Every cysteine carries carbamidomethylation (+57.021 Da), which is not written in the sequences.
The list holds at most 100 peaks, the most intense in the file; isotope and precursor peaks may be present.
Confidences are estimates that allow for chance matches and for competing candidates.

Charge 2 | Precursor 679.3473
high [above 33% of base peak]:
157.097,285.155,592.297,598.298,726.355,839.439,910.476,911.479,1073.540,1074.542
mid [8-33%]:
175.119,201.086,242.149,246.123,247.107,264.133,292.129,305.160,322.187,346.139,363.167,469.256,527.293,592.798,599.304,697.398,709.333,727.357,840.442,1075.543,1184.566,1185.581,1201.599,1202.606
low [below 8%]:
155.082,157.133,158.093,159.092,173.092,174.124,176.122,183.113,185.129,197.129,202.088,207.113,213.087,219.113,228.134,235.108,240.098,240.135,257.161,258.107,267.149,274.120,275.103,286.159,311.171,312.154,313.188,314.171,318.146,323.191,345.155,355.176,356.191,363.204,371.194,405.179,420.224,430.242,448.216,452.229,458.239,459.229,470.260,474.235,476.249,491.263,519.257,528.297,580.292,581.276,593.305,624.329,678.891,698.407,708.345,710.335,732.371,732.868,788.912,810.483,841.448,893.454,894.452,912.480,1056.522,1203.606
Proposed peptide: GVQYALQEFFR
Reliability: 99%
PTMs: none
Calculated mass: 1356.6826 Da
Intensity explained: 84%
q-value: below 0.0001
Protein match: Glutamate dehydrogenase (SPO1743, Q5LSM4)
Position in protein: 198-208
Organism: Ruegeria pomeroyi
Measured neutral mass: 1356.680 Da
Identified fragments: 157.10 (b2), 157.13 (int AL-CO), 158.09 (y1-NH3), 175.12 (y1), 176.12 (y1 isotope), 185.13 (int AL), 207.11 (int YA-CO), 228.13 (int VQ), 235.11 (int YA), 240.10 (int QE-H2O), 242.15 (int LQ), 257.16 (a3), 258.11 (int QE), 264.13 (int QY-CO), 285.16 (b3), 286.16 (b3 isotope), 292.13 (int QY), 305.16 (y2-NH3), 313.19 (int ALQ), 322.19 (y2), 323.19 (y2 isotope), 363.17 (int QYA), 371.19 (int LQE), 405.18 (int QEF), 420.22 (y6++), 448.22 (b4), 452.23 (y3-NH3), 469.26 (y3), 470.26 (y3 isotope), 476.25 (int QYAL), 491.26 (a5), 519.26 (b5), 580.29 (y4-H2O), 581.28 (y4-NH3), 592.30 (y9-H2O++), 592.80 (y9-H2O++ isotope), 593.31 (y9-H2O++ 2nd isotope), 598.30 (y4), 599.30 (y4 isotope), 708.35 (y5-H2O), 709.33 (y5-NH3), 710.34 (y5-NH3 isotope), 726.36 (y5), 727.36 (y5 isotope), 839.44 (y6), 840.44 (y6 isotope), 841.45 (y6 2nd isotope), 893.45 (y7-NH3), 894.45 (y7-NH3 isotope), 910.48 (y7), 911.48 (y7 isotope), 912.48 (y7 2nd isotope), 1056.52 (y8-NH3), 1073.54 (y8), 1074.54 (y8 isotope), 1075.54 (y8 2nd isotope), 1184.57 (y9-NH3), 1201.60 (y9), 1202.61 (y9 isotope), 1203.61 (y9 2nd isotope)

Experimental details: The study covers Alteromonas macleodii and Ruegeria pomeroyi DSS-3. The digesting enzyme was trypsin. Mass spectrometer: Orbitrap Fusion.